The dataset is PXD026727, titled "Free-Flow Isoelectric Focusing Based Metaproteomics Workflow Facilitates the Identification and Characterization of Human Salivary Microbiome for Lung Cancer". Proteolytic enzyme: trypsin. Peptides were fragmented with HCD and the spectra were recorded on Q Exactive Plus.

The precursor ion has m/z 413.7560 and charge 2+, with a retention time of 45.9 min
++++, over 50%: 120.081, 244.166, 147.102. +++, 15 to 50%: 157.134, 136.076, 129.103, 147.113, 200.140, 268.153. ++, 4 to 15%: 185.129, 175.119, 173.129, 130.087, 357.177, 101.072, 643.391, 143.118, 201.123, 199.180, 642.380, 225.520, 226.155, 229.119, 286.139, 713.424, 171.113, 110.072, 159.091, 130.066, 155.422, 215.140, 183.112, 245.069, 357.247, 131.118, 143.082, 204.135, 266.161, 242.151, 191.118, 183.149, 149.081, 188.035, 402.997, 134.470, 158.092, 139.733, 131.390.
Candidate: LAGIDIPK
Certainty: 99%
Mods: none
Elemental formula: C38H67N9O11
Mass error: +1.7 ppm
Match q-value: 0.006
Order not shown by the fragments: I4-D5
Assigned peaks: 129.103 y1-H2O; 130.087 y1-NH3; 147.113 y1; 157.134 a2; 185.129 b2; 226.155 y2-H2O; 242.151 b3; 244.166 y2; 286.139 int. GID; 357.177 int. AGID; 357.247 y3; 642.380 y6; 713.424 y7